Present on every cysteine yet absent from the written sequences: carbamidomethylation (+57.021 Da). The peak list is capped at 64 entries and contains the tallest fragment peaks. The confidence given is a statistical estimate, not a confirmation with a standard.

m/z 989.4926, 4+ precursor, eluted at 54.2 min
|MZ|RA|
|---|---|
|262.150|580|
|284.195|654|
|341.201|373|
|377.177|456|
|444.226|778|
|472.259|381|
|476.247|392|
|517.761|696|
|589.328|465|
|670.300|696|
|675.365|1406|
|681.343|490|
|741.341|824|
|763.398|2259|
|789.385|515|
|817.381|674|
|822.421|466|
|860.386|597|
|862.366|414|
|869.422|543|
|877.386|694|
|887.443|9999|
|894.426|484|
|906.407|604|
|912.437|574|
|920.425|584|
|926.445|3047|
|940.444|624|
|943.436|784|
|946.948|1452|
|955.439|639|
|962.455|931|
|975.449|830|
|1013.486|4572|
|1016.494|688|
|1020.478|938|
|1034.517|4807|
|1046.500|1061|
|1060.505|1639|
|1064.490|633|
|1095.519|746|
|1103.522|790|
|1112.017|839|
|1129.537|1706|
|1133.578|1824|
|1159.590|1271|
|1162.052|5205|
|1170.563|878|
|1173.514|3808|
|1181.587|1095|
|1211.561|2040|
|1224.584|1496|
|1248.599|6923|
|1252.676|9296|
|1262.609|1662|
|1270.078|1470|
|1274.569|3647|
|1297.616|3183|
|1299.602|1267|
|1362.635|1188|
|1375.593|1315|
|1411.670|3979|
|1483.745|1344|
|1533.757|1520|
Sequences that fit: {"VAIMGVGGLGHLAIQFAHAM[+15.9949]GCDVTAIDVFPDKEAEAK": "50%", "VAIM[+15.9949]GVGGLGHLAIQFAHAMGCDVTAIDVFPDKEAEAK": "40%"}
The doubt is over which residue is modified.
Protein match: Enoyl reductase (ER) domain-containing protein (PPAR00522_LOCUS15430, A0A7S0VAU5)
Precursor neutral mass: 3953.941 Da
Peaks accounted for (best match): y8 = 887.443, y11 = 1248.599, b23(2+) = 1162.052, y9 = 1034.517, b28(2+) = 1411.670, b26(2+) = 1297.616, y10 = 1133.578, y14 = 1533.757, y35(3+) = 1224.584, y6 = 675.365, y8(2+) = 444.226, y9(2+) = 517.761, int PDKEAE = 670.300, y9-H2O = 1016.494, b3 = 284.195, y8-H2O = 869.422, y12(2+) = 681.343, b5 = 472.259

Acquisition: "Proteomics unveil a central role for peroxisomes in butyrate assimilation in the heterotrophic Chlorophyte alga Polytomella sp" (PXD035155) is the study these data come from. Organism: Polytomella sp. SAG 198.80. Sample details: strain: SAG 198.80; material: cells; medium: HAP medium with acetate (1 gC/L); time: exponential growth phase. Digest: trypsin. Spectra were acquired on Q Exactive HF.